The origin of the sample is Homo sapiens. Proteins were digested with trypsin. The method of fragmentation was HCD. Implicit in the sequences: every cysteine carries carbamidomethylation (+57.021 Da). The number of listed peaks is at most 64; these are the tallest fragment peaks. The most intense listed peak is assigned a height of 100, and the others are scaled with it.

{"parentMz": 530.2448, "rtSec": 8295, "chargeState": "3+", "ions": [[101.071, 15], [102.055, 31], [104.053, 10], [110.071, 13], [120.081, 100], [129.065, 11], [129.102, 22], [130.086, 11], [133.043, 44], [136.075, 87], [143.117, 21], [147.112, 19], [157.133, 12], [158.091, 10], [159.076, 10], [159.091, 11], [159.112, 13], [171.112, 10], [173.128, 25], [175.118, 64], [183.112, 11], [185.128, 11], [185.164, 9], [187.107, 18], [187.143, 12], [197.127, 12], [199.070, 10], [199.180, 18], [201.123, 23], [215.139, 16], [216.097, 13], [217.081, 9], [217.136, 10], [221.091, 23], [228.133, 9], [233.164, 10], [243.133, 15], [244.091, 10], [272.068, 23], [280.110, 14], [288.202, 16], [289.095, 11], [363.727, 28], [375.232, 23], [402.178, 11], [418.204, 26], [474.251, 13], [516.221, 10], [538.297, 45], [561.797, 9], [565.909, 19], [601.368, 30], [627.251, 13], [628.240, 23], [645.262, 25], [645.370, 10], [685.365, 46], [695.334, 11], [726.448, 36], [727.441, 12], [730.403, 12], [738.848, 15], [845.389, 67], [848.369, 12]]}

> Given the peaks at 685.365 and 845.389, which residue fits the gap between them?
Observed difference: 160.024. Matching residue: cysteine (C) with carbamidomethylation. Residue mass: 160.031.

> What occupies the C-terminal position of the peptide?
Arginine [R].

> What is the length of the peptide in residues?
Peptide length = 12 residues.

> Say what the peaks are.
immonium F 120.081, immonium Y 136.075, y6 845.389, y1 175.118, y5 685.365, y4 538.297, immonium C(cam) 133.043, immonium E 102.055, int(SL-CO) 173.128, b5 645.262, b2-NH3 272.068, int(SL) 201.123, b5-NH3 628.240, y3 375.232, y2 288.202, a1 101.071, int(NE-CO) 216.097, b5-H2O 627.251, int(SL-H2O) 183.112, b2 289.095, b3 402.178, b4 516.221, int(NE) 244.091, y1-NH3 158.091, int(LN) 228.133

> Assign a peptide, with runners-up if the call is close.
QCLNEVCFYSLR
Match confidence: 0.99